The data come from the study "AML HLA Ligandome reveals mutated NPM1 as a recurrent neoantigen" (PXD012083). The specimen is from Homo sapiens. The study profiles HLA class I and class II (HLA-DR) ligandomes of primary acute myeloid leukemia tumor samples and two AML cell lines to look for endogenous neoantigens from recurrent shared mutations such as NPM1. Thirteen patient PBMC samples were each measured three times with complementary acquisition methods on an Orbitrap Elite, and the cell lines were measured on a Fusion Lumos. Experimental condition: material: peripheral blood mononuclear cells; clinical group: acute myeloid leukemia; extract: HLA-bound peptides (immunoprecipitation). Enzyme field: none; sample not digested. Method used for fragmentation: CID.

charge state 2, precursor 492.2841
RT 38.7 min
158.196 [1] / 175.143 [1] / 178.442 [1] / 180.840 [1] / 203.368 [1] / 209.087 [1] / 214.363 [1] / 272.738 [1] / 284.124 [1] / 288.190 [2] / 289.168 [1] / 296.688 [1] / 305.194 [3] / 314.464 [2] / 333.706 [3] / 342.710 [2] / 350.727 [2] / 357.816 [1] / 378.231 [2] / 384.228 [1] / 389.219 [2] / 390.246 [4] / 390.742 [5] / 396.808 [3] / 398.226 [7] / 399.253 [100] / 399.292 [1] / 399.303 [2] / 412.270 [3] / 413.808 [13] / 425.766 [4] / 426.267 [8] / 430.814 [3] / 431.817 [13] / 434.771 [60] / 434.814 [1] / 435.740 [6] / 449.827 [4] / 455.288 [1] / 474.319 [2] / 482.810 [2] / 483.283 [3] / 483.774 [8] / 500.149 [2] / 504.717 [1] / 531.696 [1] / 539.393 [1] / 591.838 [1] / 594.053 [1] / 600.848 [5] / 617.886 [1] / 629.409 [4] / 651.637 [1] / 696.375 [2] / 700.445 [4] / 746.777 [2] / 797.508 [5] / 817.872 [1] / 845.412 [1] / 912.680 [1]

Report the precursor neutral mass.
The calculation (m/z − 1.00728) × 2 returns 982.554 Da.

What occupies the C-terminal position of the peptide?
The residue is leucine or isoleucine (L/I).

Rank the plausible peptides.
- DAPAGRKVGL (0.99)

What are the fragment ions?
- 284.124: b3
- 288.190: y3
- 350.727: y7++
- 389.219: b8-H2O++
- 390.742: y8-NH3++
- 398.226: b8++
- 399.253: y8++
- 434.771: y9++
- 483.283: precursor-H2O++
- 483.774: precursor-NH3++
- 629.409: y6
- 696.375: b7
- 700.445: y7
- 797.508: y8

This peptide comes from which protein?
Large ribosomal subunit protein uL2 (RPL8, P62917), residues 228 to 237.

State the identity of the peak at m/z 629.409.
m/z 629.409 is due to y6, that is, the last 6 residues (GRKVGL), charge 1+.

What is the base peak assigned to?
m/z 399.253, ion y8++, the last 8 residues (PAGRKVGL), charge 2+.